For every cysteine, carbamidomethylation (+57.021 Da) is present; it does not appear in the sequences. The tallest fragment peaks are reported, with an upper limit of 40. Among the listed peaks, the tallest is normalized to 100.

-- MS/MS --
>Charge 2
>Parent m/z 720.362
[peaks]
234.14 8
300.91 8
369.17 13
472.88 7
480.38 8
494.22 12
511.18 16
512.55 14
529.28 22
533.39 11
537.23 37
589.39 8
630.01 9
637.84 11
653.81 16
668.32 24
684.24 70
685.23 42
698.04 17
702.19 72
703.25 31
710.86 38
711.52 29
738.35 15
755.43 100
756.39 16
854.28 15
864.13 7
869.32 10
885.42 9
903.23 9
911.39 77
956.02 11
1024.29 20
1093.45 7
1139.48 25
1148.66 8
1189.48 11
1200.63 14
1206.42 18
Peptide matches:
- NGEDLGVAFW[+3.9949]ISK, probable
Calculated mass: 1438.7092 Da
Cleavages seen: 9 of 12
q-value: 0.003
From protein: Heterogeneous nuclear ribonucleoprotein U-like protein 2 (HNRNPUL2, Q1KMD3)
Measured neutral mass: 1438.709 Da
Order taken from the database: N1-E3, S12-K13
Ions assigned: y2 234.14 | y4 537.23 | y5 684.24 | y6 755.43 | y7 854.28 | y8 911.39 | y9 1024.29 | y9²⁺ 512.55 | y10 1139.48 | b3 300.91 | b5 529.28 | b9 903.23 | b10 1093.45 | b11 1206.42 | y6-H2O²⁺ 369.17 | b5-H2O 511.18 | b7-NH3 668.32 | b9-H2O 885.42 | b11-NH3 1189.48 | b8-H2O or y6-NH3 738.35 | precursor-H2O²⁺ 710.86

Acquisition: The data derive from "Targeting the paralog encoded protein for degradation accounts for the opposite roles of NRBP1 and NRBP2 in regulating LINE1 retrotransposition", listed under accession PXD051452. Species: Homo sapiens. CHAPS lysis, anti-NRBP1/2 or IgG immunoprecipitation on Protein G Dynabeads, 4–12% Bis-Tris gel, in-gel trypsin digestion; nanoLC C18 on LTQ Orbitrap XL (TOP5) or Orbitrap Elite (TOP25), data-dependent acquisition. Experimental condition: strain: MCF-7; material: cells; extract: immunoprecipitate, in-gel trypsin digest. Enzyme used for proteolysis: trypsin. Expect fragment mass errors of up to 0.5 m/z.